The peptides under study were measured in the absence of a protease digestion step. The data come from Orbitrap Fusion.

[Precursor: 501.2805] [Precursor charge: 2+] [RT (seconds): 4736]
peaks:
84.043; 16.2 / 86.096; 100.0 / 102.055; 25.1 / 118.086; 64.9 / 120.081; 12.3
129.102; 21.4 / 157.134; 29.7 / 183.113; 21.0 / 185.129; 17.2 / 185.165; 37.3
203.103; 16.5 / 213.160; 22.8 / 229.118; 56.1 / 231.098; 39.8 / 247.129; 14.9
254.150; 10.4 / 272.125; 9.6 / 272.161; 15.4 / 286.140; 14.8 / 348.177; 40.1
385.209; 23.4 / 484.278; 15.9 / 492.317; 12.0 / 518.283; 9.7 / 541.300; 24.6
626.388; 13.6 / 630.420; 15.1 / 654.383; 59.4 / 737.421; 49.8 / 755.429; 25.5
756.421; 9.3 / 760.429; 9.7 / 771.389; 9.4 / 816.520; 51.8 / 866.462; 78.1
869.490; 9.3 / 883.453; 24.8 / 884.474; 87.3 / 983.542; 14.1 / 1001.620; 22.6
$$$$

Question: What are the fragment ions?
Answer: 118.086 y1 +V, 247.129 y2 +E, 348.177 y3 +T, 518.283 y5 +GI, 213.160 b2 +VL, 385.209 b4 +GD, 484.278 b5 +V, 541.300 b6 +G, 654.383 b7 +I, 755.429 b8 +T, 884.474 b9 +E, 229.118 y2-H2O, 771.389 y8-H2O, 737.421 b8-H2O, 866.462 b9-H2O, 185.165 a2, 626.388 a7, 203.103 int TE-CO, 231.098 int TE, 254.150 int GIT-H2O, 272.125 int GDV, 272.161 int GIT, 286.140 int LGD, 84.043 E-H2O immonium, 86.096 L/I immonium, 102.055 E immonium

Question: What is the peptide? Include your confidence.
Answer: VLGDVGITEV
How sure: very strong, 99%
Next best: none found